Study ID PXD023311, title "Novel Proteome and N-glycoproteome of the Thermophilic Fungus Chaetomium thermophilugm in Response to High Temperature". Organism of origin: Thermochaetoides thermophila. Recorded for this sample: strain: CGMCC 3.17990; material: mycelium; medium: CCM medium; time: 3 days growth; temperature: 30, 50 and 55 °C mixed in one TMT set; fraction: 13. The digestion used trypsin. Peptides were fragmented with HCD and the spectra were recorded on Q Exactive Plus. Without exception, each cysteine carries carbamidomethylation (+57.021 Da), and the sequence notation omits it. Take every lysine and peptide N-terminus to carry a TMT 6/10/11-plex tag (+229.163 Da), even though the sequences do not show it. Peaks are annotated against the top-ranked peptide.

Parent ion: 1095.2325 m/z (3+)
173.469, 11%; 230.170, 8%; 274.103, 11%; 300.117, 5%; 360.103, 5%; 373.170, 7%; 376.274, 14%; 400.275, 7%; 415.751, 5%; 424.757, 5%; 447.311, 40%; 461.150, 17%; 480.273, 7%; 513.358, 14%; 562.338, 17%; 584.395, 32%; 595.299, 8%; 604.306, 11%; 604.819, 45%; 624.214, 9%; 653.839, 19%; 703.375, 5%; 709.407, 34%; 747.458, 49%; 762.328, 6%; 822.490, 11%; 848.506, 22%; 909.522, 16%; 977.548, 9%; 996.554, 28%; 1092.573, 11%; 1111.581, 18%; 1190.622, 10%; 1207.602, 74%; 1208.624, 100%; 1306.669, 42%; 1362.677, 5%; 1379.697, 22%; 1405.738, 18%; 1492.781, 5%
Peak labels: y1 +K (376.274) | y2 +A (447.311) | y3 +D (562.338) | y4 +F (709.407) | y5 +I (822.490) | y6 +S (909.522) | y7 +S (996.554) | y8 +N[Deamidated] (1111.581) | y9 +P (1208.624) | y9++ (604.819) | y11 +GN (1379.697) | b2 +GI (400.275) | b3 +L (513.358) | b4 +A (584.395) | b5 +Y (747.458) | b6 +T (848.506) | b7 +E (977.548) | b8 +D (1092.573) | b9 +D (1207.602) | b10 +V (1306.669) | b11 +V (1405.738) | b12 +S (1492.781) | y9-H2O (1190.622) | y11-NH3 (1362.677) | int SAD (274.103) | int PN[Deamidated]S (300.117) | int EDD (360.103) | int VSAD (373.170) | int TEDD (461.150) | tag ion (230.170)
Top hit: GILAYTEDDVVSADLLGNPN[Deamidated]SSIFDAK - 0.99
PTMs: deamidation on N20
Calculated mass: 3282.6913 Da
Precursor mass error: -4.8 ppm
Matched intensity: 89%
Bond coverage: 21 of 26
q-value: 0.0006
Source protein: Glyceraldehyde-3-phosphate dehydrogenase (CTHT_0004880, G0RXZ8)
Organism: Chaetomium thermophilum
Neutral mass: 3282.676 Da
Order not fixed by the main ion series: G1-I2, A13-L16, G17-N18